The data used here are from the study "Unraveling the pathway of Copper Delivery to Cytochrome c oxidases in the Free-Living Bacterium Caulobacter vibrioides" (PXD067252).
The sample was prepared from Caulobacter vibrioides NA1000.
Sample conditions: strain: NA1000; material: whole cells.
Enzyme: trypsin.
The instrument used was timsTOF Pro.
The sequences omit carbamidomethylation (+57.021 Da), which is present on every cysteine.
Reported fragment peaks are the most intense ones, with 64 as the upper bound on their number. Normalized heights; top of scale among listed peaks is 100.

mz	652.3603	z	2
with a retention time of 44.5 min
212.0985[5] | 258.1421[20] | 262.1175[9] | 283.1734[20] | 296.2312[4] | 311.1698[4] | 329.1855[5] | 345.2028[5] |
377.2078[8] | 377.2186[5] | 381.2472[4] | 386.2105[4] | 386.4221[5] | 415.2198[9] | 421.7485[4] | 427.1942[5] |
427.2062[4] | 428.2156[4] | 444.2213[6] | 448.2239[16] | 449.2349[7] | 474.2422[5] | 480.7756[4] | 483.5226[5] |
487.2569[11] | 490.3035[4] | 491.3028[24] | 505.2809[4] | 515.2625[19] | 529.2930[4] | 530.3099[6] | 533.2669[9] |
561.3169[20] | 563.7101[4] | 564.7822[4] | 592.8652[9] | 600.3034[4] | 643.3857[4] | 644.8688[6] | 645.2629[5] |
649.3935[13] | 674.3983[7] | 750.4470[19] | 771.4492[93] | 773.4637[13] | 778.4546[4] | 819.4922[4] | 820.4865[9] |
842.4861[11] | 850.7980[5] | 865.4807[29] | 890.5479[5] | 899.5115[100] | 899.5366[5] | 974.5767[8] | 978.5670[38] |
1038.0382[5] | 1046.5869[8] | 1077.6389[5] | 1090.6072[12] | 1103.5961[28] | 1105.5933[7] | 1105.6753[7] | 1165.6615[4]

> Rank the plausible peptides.
- SIGFGAPLISWR, 99%

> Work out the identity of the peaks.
[(258.1421, "b3"), (262.1175, "GFG internal"), (377.2186, "y6-18^2"), (421.7485, "y7^2"), (444.2213, "b5-18"), (448.2239, "y3"), (515.2625, "b6-18"), (533.2669, "b6"), (561.3169, "y4"), (674.3983, "y5"), (771.4492, "y6"), (842.4861, "y7"), (899.5115, "y8"), (1046.5869, "y9"), (1103.5961, "y10")]

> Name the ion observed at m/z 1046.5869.
Identity of m/z 1046.5869: y9 - the last 9 residues (FGAPLISWR), charge 1+.

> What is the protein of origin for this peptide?
Metalloprotease MmpA (mmpA, Q9A710), residues 41 to 52.

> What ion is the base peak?
m/z 899.5115 is y8: the last 8 residues (GAPLISWR), charge 1+.